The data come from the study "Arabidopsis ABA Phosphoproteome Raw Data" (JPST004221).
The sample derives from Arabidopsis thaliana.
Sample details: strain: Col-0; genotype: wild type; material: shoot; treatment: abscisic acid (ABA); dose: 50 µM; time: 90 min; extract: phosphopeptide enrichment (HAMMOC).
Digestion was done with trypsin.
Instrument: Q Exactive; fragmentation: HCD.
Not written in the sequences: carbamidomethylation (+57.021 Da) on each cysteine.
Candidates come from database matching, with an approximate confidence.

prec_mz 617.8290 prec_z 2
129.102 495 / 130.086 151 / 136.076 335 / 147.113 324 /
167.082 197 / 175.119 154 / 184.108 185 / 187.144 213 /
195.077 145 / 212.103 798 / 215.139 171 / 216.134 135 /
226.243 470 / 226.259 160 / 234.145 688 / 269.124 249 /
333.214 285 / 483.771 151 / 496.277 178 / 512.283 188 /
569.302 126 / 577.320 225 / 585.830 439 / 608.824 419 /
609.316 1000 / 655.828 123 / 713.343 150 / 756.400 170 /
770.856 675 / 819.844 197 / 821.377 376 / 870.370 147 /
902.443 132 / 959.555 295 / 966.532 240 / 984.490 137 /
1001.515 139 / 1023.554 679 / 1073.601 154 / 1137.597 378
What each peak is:
147.11	y1
234.15	y2
333.21	y3
496.28	y4
756.40	y6
966.53	y8
483.77	y8^2+
1023.55	y9
512.28	y9^2+
1137.60	y10
569.30	y10^2+
212.10	b2
269.12	b3
902.44	b8
1001.52	b9
129.10	y1-H2O
130.09	y1-NH3
216.13	y2-H2O
959.56	y9-CH4SO
1073.60	y10-CH4SO
195.08	b2-NH3
984.49	b9-NH3
184.11	a2
585.83	precursor-CH4SO^2+
608.82	precursor-H2O^2+
609.32	precursor-NH3^2+
136.08	imm. Y
Possible identities: {"PNGPLM[Oxidation]LYVSK": "99%"}
PTMs: oxidation on M6
Chemical formula: C56H91N13O16S
Precursor mass error: +0.6 ppm
Cleavages seen: 8 of 10
Protein match: Elongation factor 2 (LOS1, Q9ASR1)